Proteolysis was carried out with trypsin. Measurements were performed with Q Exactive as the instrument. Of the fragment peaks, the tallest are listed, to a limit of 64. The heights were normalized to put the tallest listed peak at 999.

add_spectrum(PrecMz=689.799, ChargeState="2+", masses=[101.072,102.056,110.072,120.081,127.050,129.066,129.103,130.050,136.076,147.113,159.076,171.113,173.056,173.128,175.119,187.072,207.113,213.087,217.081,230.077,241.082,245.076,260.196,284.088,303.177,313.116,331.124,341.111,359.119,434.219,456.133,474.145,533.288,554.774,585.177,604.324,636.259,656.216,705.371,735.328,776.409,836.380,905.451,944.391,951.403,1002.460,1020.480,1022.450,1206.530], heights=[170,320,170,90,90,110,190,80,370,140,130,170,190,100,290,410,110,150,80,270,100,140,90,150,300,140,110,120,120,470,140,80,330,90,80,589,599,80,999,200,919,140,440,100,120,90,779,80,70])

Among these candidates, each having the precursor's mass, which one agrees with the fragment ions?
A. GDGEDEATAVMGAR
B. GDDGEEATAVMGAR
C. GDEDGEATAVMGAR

A, i.e. GDGEDEATAVMGAR. b and y ions that find a matching peak: 14 for A, 11 for B and 11 for C.

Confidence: secure, 99%
Marked peaks: y7 at 705.371 | y8 at 776.409 | y10 at 1020.480 | y6 at 604.324 | y4 at 434.219 | y9 at 905.451 | GE internal at 187.072 | y5 at 533.288 | immonium E at 102.056 | y3 at 303.177 | y1 at 175.119 | b3 at 230.077 | b2 at 173.056 | GA-CO internal at 101.072 | AV internal at 171.113 | ED internal at 245.076 | b5-H2O at 456.133 | GE-CO internal at 159.076 | b4-H2O at 341.111 | b4 at 359.119 | GA internal at 129.066 | a4 at 331.124 | y10-H2O at 1002.460 | ED-CO internal at 217.081 | b5 at 474.145 | b6-H2O at 585.177 | b7-H2O at 656.216 | y12 at 1206.530